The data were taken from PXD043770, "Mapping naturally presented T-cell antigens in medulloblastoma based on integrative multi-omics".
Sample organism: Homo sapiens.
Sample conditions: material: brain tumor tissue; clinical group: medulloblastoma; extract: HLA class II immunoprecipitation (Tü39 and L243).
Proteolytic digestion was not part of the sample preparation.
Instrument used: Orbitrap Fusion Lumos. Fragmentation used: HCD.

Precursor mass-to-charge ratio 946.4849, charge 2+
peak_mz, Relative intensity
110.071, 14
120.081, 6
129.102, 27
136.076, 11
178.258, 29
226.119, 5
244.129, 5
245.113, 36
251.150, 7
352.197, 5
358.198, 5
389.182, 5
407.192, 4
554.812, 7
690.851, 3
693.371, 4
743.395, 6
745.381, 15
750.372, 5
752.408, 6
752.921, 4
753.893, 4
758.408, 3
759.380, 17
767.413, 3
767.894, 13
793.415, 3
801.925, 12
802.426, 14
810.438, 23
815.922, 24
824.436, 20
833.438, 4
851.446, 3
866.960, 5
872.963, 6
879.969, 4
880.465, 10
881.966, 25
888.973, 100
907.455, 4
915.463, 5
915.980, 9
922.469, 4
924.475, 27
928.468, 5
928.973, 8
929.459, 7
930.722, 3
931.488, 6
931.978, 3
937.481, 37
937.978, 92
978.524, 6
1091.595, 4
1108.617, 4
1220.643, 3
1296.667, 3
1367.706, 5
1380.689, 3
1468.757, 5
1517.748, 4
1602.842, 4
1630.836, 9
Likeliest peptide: DKYTFELSRRTHLPE - 0.99
Elemental formula: C84H130N24O26
Matched intensity: 65%
Bonds covered: 9 of 14
Measured neutral mass: 1890.955 Da
Order not fixed by the main ion series: T4-E6, L7-R9, T11-H12
Fragment matches: 245.113 [y2+], 358.198 [y3+], 752.408 [y6+], 1108.617 [y9+], 554.812 [y9++], 743.395 [y12++], 888.973 [y14++], 244.129 [b2+], 407.192 [b3+], 1296.667 [b10+], 767.894 [b12++], 824.436 [b13++], 872.963 [b14++], 978.524 [y8-NH3+], 1091.595 [y9-NH3+], 1220.643 [y10-NH3+], 1367.706 [y11-NH3+], 1468.757 [y12-NH3+], 879.969 [y14-H2O++], 880.465 [y14-NH3++], 226.119 [b2-H2O+], 389.182 [b3-H2O+], 1380.689 [b11-NH3+], 690.851 [b11-NH3++], 1517.748 [b12-NH3+], 759.380 [b12-NH3++], 1630.836 [b13-NH3+], 815.922 [b13-NH3++], 937.481 [p-H2O++], 937.978 [p-NH3++], 251.150 [int(HL)], 352.197 [int(THL)], 110.071 [immonium H], 120.081 [immonium F], 136.076 [immonium Y]